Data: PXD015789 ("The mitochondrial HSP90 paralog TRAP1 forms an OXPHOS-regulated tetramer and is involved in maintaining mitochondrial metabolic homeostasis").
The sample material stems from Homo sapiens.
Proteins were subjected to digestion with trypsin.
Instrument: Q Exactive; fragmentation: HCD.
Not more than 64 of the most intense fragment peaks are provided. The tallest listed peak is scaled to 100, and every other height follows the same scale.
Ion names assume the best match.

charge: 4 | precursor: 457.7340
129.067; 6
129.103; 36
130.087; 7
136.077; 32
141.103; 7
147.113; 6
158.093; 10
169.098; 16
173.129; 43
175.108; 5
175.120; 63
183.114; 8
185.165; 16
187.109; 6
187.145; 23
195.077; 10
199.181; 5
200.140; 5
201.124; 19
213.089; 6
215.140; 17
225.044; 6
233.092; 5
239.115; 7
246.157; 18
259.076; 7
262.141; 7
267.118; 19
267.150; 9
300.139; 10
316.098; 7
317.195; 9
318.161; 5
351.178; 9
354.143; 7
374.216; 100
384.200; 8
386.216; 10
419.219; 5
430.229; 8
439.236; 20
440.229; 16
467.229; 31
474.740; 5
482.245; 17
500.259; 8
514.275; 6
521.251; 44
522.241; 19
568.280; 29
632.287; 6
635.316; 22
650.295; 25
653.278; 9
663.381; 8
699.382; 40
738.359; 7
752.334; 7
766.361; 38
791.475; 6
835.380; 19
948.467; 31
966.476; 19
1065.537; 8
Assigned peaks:
| m/z | ion |
|---|---|
| 129.067 | int GA |
| 141.103 | int PA-28 |
| 158.093 | y1-17 |
| 169.098 | int PA |
| 175.120 | y1 |
| 201.124 | a2 |
| 239.115 | int TH |
| 246.157 | y2 |
| 300.139 | int PAM |
| 317.195 | y3 |
| 318.161 | b6^2 |
| 354.143 | int DTH |
| 374.216 | y4 |
| 467.229 | b4 |
| 474.740 | b9-18^2 |
| 482.245 | y9^2 |
| 500.259 | y14^3 |
| 521.251 | y5 |
| 632.287 | y6-18 |
| 635.316 | b6 |
| 650.295 | y6 |
| 699.382 | y7-64 |
| 738.359 | a7 |
| 766.361 | b7 |
| 948.467 | b9-18 |
| 966.476 | b9 |
| 1065.537 | b10 |
What it could be: {"LDTHPAMVTVLEM(+15.99)GAAR": "very high"}
Mods: oxidation on M13
Chemical formula: C77H130N22O25S2
Theoretical neutral mass: 1826.9019 Da
Mass error: +2.7 ppm
Matched intensity: 55%
Backbone bonds with an ion: 13 of 16
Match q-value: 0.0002
Species: Homo sapiens
Residues the ladder does not order: L1-T3, P5-A6